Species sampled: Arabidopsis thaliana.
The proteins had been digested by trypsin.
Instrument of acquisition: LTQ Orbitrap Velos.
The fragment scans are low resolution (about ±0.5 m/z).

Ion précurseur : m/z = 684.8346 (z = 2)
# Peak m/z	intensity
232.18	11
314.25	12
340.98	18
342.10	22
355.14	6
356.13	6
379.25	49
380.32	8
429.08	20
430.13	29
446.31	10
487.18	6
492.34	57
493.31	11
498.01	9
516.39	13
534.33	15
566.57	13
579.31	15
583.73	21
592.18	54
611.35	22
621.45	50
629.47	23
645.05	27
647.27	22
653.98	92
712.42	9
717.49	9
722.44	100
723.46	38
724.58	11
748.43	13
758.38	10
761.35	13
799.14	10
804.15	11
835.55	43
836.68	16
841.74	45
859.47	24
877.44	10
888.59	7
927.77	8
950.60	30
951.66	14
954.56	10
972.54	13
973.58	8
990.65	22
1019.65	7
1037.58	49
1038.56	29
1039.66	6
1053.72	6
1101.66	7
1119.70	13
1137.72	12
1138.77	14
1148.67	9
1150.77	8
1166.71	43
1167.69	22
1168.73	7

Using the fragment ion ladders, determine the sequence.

The precursor's neutral mass is 1367.655 Da, given m/z 684.8346 and charge 2+.

y series, read from the C-terminus, beginning at water plus a proton (19.018):
y2 232.18: +213.16 = a mass that would fit G + R, or N + V
y3 379.25: +147.07 = F
y4 492.34: +113.09 = L/I
y5 621.45: +129.11 = E
y6 722.44: +100.99 = T
y7 835.55: +113.11 = L/I
y8 950.60: +115.05 = D
y9 1037.58: +86.98 = S
y10 1166.71: +129.13 = E
From the end of the y ladder to the whole peptide (MH+): 201.95 = a mass that would fit A + M, or D + S, or T + T

b series | from N-terminus | start H+ (1.007):
b(n) 534.33: +533.32 = a gap, not read here
b(n) 647.27: +112.94 = L/I
b(n) 748.43: +101.16 = T
b(n) 877.44: +129.01 = E
b(n) 990.65: +113.21 = L/I
b(n) 1137.72: +147.07 = F
From the last b ion to the whole peptide (MH+, less water): 212.93 = a mass that would fit G + R, or N + V

The steps fix (201.95 Da)ESDLTELF(213.16 Da), where a mass stands for residues that they leave open. Leu and Ile weigh the same, so both are written L.

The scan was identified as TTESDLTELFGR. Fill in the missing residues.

- TT: calculated 202.095, observed 201.95
- GR: calculated 213.123, observed 213.16
The whole peptide comes to 1367.657 Da, against 1367.655 measured.

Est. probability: 99%
Fragment matches: y2 at 232.18 | y3 at 379.25 | y4 at 492.34 | y5 at 621.45 | y6 at 722.44 | y7 at 835.55 | y8 at 950.60 | y9 at 1037.58 | y10 at 1166.71 | b5 at 534.33 | b6 at 647.27 | b7 at 748.43 | b8 at 877.44 | b9 at 990.65 | b10 at 1137.72 | y9-H2O at 1019.65 | y10-H2O at 1148.67 | b3-H2O at 314.25 | b8-H2O at 859.47 | b9-H2O at 972.54 | y3 13C at 380.32 | y4 13C at 493.31 | y6 13C at 723.46 | y7 13C at 836.68 | y8 13C at 951.66 | b9-H2O 13C at 973.58 | y9 13C at 1038.56 | y10 13C at 1167.69